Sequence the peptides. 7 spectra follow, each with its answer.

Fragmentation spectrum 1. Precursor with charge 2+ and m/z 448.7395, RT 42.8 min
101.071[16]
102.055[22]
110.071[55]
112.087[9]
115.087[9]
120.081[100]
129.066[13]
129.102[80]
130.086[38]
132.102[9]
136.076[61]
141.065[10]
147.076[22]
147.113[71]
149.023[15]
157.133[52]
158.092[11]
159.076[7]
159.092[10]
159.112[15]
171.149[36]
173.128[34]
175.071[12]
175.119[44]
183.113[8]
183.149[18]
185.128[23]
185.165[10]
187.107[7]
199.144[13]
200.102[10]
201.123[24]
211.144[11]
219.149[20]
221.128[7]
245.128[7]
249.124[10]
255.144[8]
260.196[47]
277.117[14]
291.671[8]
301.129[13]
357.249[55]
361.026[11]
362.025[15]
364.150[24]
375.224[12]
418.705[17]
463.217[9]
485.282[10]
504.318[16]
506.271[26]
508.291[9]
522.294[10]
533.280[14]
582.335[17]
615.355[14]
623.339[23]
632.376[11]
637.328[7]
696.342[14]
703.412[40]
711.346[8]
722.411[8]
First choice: SSVTFDIK
How sure: 0.99
Error: -0.7 ppm | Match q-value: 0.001 | Observed mass: 895.464 Da
Explained peaks: 120.081 -> Imm-F, 129.102 -> y1-H2O, 130.086 -> y1-NH3, 147.076 -> a2, 147.113 -> y1, 175.071 -> b2, 260.196 -> y2, 364.150 -> int TFD, 375.224 -> y3, 463.217 -> int VTFD, 522.294 -> y4, 623.339 -> y5, 722.411 -> y6

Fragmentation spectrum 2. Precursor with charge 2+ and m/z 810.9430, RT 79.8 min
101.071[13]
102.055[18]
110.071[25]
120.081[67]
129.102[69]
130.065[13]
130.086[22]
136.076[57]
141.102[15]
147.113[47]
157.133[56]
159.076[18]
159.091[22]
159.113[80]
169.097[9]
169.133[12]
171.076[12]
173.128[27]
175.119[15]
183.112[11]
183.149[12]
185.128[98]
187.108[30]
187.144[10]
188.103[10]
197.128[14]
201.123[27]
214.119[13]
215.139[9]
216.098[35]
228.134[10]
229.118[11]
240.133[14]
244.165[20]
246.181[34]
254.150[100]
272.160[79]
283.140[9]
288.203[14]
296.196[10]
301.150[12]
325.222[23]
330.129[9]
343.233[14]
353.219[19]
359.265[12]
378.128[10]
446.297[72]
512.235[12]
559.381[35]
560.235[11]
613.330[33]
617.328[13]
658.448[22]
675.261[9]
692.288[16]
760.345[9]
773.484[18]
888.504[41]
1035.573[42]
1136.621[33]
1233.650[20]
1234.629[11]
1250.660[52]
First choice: LASVNTFDDVISLVK
How sure: 0.99
Error: -3.4 ppm | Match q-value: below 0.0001 | Observed mass: 1619.871 Da
Explained peaks: 120.081 -> Imm-F, 129.102 -> y1-H2O, 130.086 -> y1-NH3, 147.113 -> y1, 157.133 -> a2, 159.076 -> int AS, 159.113 -> int SV-CO, 169.097 -> int SV-H2O, 173.128 -> int IS-CO, 183.112 -> int IS-H2O, 185.128 -> b2, 187.108 -> int SV, 188.103 -> int NT-CO, 201.123 -> int IS, 214.119 -> int VN, 216.098 -> int NT, 244.165 -> a3, 246.181 -> y2, 254.150 -> b3-H2O, 272.160 -> b3, 283.140 -> int SVN-H2O, 301.150 -> int SVN, 330.129 -> int DDV, 353.219 -> b4-H2O, 359.265 -> y3, 378.128 -> int FDD, 446.297 -> y4, 559.381 -> y5, 658.448 -> y6, 888.504 -> y8, 1035.573 -> y9, 1136.621 -> y10, 1250.660 -> y11

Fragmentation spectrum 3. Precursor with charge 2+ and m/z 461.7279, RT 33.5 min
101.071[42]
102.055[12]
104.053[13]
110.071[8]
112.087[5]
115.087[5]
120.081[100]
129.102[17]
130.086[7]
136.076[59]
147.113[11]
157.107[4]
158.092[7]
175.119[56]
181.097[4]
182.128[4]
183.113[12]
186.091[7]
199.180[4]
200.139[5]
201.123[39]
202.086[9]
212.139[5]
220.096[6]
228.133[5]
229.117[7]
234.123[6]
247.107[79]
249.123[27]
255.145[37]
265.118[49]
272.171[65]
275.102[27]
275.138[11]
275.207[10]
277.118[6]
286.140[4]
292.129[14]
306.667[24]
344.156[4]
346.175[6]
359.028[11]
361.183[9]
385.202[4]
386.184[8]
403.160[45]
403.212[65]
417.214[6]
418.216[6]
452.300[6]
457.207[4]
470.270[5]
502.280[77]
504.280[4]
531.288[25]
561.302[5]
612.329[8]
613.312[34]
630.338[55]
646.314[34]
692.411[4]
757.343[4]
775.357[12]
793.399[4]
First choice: EYQVMPR
How sure: 0.99
Error: +3.7 ppm | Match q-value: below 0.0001 | Observed mass: 921.441 Da
Explained peaks: 101.071 -> Imm-Q, 102.055 -> a1, 104.053 -> Imm-M, 112.087 -> Imm-R-NH3, 136.076 -> Imm-Y, 157.107 -> y1-H2O, 158.092 -> y1-NH3, 175.119 -> y1, 200.139 -> int QV-CO, 228.133 -> int QV, 255.145 -> y2-NH3, 265.118 -> a2, 272.171 -> y2, 275.102 -> b2-H2O, 292.129 -> int YQ, 385.202 -> y3-H2O, 386.184 -> y3-NH3, 403.160 -> b3-H2O, 403.212 -> y3, 502.280 -> y4, 613.312 -> y5-NH3, 630.338 -> y5, 793.399 -> y6

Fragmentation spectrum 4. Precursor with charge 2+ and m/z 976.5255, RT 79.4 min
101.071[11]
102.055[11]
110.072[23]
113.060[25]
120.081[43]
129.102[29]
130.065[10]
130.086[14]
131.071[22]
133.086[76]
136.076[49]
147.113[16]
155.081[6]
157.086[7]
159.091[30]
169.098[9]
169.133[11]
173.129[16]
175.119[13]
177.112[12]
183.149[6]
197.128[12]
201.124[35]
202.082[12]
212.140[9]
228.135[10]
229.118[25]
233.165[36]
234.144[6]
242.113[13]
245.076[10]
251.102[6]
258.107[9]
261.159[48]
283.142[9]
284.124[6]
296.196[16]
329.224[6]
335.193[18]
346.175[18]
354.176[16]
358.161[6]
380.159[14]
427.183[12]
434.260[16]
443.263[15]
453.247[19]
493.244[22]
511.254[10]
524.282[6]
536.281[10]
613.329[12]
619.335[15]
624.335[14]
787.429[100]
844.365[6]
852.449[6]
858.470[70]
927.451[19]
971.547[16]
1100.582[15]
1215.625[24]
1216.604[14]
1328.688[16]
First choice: IFYSLLDEIAPAGQVTSK
How sure: 0.99
Error: +3.2 ppm | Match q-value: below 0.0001 | Observed mass: 1951.036 Da
Explained peaks: 101.071 -> Imm-Q, 102.055 -> Imm-E, 120.081 -> Imm-F, 129.102 -> y1-H2O, 130.086 -> y1-NH3, 136.076 -> Imm-Y, 147.113 -> y1, 169.098 -> int AP, 173.129 -> int SL-CO, 201.124 -> int SL, 228.135 -> int QV, 229.118 -> int LD, 233.165 -> a2, 234.144 -> y2, 245.076 -> int DE, 251.102 -> int YS, 261.159 -> b2, 335.193 -> y3, 354.176 -> int PAGQ, 358.161 -> int LDE, 434.260 -> y4, 453.247 -> int PAGQV, 493.244 -> b4-H2O, 511.254 -> b4, 619.335 -> y6, 624.335 -> b5, 787.429 -> y8, 852.449 -> b7, 858.470 -> y9, 971.547 -> y10, 1100.582 -> y11, 1215.625 -> y12, 1328.688 -> y13

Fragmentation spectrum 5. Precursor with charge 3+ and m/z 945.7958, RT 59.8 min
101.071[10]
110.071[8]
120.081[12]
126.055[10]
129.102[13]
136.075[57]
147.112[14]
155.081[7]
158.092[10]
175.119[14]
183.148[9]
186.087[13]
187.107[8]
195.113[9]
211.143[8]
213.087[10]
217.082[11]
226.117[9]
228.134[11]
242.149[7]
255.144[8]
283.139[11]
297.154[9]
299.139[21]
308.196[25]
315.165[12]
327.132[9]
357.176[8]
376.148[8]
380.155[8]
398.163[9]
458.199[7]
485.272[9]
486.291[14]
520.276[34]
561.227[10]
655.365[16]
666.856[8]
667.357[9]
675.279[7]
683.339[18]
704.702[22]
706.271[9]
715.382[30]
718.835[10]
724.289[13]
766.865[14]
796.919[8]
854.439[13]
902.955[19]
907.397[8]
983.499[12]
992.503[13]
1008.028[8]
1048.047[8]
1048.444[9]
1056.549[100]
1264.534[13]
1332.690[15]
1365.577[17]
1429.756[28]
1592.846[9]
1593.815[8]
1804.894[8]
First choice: YYDGPGAPPLPDYPPPQRPPPPGFDK
How sure: 0.90
Error: -1.7 ppm | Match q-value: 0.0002 | Observed mass: 2834.366 Da
Explained peaks: 101.071 -> Imm-Q, 120.081 -> Imm-F, 129.102 -> y1-H2O, 136.075 -> Imm-Y, 147.112 -> y1, 155.081 -> int GP, 183.148 -> int PL-CO, 195.113 -> int PP, 211.143 -> int PL, 213.087 -> int PD, 226.117 -> int PQ, 283.139 -> int GPGA, 299.139 -> a2, 308.196 -> int PPL, 327.132 -> b2, 376.148 -> int PDY, 520.276 -> int PPLPD, 666.856 -> y12++, 667.357 -> y12++ isotope, 683.339 -> int PPLPDY, 706.271 -> b7-H2O, 715.382 -> y13++, 724.289 -> b7, 796.919 -> y14++, 854.439 -> y8, 902.955 -> y16++, 1008.028 -> y18++, 1048.047 -> y19-NH3++, 1056.549 -> y19++, 1332.690 -> y12, 1429.756 -> y13, 1592.846 -> y14, 1804.894 -> y16

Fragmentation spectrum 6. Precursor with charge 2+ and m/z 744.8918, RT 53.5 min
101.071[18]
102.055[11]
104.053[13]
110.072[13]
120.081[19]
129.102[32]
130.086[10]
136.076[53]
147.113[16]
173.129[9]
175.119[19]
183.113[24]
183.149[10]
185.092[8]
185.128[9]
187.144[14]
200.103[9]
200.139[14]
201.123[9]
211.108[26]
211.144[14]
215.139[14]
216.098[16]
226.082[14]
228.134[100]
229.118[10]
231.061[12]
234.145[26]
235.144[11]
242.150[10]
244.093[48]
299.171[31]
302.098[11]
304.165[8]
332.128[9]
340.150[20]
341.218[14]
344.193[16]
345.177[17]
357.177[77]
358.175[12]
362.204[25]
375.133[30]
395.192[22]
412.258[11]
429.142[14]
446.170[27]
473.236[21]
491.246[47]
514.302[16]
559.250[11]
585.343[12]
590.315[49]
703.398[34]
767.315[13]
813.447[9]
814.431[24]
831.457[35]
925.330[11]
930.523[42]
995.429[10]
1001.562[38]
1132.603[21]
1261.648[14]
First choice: INEMAVQIVEQSK
How sure: 0.99
Error: +2.5 ppm | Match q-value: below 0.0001 | Observed mass: 1487.769 Da
Explained peaks: 101.071 -> Imm-Q, 102.055 -> Imm-E, 104.053 -> Imm-M, 129.102 -> y1-H2O, 130.086 -> y1-NH3, 147.113 -> y1, 200.139 -> a2, 201.123 -> int VE-CO, 211.108 -> b2-NH3, 216.098 -> int QS, 226.082 -> int NE-H2O, 228.134 -> b2, 229.118 -> int VE, 234.145 -> y2, 242.150 -> int QI, 244.093 -> int NE, 299.171 -> int AVQ, 332.128 -> int EMA, 340.150 -> b3-NH3, 341.218 -> int VQI, 344.193 -> y3-H2O, 345.177 -> y3-NH3, 357.177 -> b3, 362.204 -> y3, 375.133 -> int NEM, 412.258 -> int AVQI, 446.170 -> int NEMA, 473.236 -> y4-H2O, 491.246 -> y4, 559.250 -> b5, 590.315 -> y5, 703.398 -> y6, 813.447 -> y7-H2O, 814.431 -> y7-NH3, 831.457 -> y7, 930.523 -> y8, 1001.562 -> y9, 1132.603 -> y10, 1261.648 -> y11

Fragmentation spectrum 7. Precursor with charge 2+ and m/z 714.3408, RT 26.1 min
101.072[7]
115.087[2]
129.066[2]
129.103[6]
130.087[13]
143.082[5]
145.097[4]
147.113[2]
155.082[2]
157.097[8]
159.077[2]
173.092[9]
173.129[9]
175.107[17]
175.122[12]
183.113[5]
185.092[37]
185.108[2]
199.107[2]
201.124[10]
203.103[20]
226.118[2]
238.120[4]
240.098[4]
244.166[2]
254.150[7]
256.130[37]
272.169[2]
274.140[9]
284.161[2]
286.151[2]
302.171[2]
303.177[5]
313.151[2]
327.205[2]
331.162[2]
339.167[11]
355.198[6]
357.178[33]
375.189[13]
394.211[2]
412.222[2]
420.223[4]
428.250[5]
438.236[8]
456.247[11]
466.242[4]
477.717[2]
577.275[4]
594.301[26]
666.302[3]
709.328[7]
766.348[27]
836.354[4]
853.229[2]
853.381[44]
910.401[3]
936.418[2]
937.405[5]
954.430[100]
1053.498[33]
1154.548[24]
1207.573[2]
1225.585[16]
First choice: TTATVTSGDQYQR
How sure: 0.99
Error: -1.3 ppm | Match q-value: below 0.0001 | Observed mass: 1426.667 Da
Explained peaks: 101.072 -> Imm-Q, 145.097 -> int TA-CO, 155.082 -> int TA-H2O, 173.092 -> int TA, 173.129 -> int TV-CO, 175.107 -> a2, 175.122 -> y1, 183.113 -> int TV-H2O, 185.092 -> b2-H2O, 201.124 -> int TV, 203.103 -> b2, 256.130 -> b3-H2O, 274.140 -> b3, 284.161 -> int TVT-H2O, 286.151 -> y2-NH3, 302.171 -> int TVT, 303.177 -> y2, 357.178 -> b4-H2O, 375.189 -> b4, 456.247 -> b5-H2O, 466.242 -> y3, 477.717 -> y8++, 577.275 -> y4-NH3, 594.301 -> y4, 709.328 -> y5, 766.348 -> y6, 836.354 -> y7-NH3, 853.381 -> y7, 936.418 -> y8-H2O, 937.405 -> y8-NH3, 954.430 -> y8, 1053.498 -> y9, 1154.548 -> y10, 1207.573 -> y11-H2O, 1225.585 -> y11

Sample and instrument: This one is from Drosophila melanogaster. Digestion: trypsin. Acquisition: HCD on Q Exactive.